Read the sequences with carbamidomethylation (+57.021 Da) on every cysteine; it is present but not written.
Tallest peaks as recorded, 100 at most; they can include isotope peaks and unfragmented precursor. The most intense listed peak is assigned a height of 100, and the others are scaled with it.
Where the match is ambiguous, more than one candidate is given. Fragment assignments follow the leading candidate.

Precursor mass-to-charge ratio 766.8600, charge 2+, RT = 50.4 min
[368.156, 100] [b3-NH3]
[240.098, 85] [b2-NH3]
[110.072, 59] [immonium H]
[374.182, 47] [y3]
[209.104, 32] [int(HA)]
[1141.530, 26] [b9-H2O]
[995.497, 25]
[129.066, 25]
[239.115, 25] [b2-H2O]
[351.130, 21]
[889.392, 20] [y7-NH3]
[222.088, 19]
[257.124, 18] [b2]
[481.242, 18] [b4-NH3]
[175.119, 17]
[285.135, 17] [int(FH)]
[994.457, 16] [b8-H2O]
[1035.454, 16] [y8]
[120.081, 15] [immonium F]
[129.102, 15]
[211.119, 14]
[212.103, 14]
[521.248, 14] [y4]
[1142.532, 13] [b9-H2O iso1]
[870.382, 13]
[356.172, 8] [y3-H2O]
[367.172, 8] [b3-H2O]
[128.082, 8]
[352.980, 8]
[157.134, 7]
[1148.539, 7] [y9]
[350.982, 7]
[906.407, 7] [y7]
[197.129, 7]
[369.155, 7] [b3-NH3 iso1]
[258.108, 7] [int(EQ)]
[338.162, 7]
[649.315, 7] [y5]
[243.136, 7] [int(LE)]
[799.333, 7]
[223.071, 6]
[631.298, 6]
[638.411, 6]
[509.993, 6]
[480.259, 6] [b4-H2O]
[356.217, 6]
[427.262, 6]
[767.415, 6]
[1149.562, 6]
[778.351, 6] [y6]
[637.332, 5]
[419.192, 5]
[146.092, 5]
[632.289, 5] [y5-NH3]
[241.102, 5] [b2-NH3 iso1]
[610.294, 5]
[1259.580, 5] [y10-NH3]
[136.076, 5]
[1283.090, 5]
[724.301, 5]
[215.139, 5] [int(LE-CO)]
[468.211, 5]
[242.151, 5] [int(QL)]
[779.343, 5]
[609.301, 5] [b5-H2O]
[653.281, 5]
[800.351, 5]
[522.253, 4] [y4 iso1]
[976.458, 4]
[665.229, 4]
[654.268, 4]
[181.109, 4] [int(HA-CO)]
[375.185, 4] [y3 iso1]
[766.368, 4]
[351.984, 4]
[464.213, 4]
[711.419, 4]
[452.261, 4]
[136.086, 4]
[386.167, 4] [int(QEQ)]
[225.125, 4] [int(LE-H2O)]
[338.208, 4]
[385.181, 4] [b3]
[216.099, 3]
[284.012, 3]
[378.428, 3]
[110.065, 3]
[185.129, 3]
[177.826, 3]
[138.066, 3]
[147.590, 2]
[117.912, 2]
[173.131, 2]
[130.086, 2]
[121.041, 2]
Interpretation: QQQLEQEQFHAF [99%]
Elemental formula: C68H97N19O22; Cleavages seen: 8 of 11; From protein: STAM-binding protein (STAMBP, O95630); Organism: Homo sapiens; Neutral mass: 1531.705 Da; Residues the ladder does not order: H10-F12

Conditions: The sample was prepared from Homo sapiens. Acquired with HCD fragmentation.